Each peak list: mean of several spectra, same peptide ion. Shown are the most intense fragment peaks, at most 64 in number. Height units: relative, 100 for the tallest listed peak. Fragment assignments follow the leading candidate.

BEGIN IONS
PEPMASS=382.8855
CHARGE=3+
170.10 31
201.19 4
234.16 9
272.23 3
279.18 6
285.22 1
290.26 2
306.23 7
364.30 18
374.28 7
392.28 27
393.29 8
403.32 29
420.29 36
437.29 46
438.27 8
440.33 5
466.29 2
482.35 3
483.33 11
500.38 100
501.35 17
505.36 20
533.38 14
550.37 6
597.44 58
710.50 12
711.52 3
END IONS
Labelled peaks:
m/z 403.32: y3+ +VER
m/z 500.38: y4+ +P
m/z 597.44: y5+ +P
m/z 710.50: y6+ +L
m/z 437.29: b3+ +WLH
m/z 550.37: b4+ +L
m/z 482.35: y4-H2O+
m/z 483.33: y4-NH3+
m/z 290.26: y5-H2O++
m/z 272.23: a2+
m/z 438.27: b3+ M+1
m/z 501.35: y4+ M+1
m/z 711.52: y6+ M+1
Potential peptides:
- WLHLPPVER | almost certain
Backbone bonds with an ion: 4 of 8

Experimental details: In terms of species, the sample is from Zea mays. Fragment ions were generated by HCD. Fragments were measured at unit resolution, so match them within 0.5 m/z.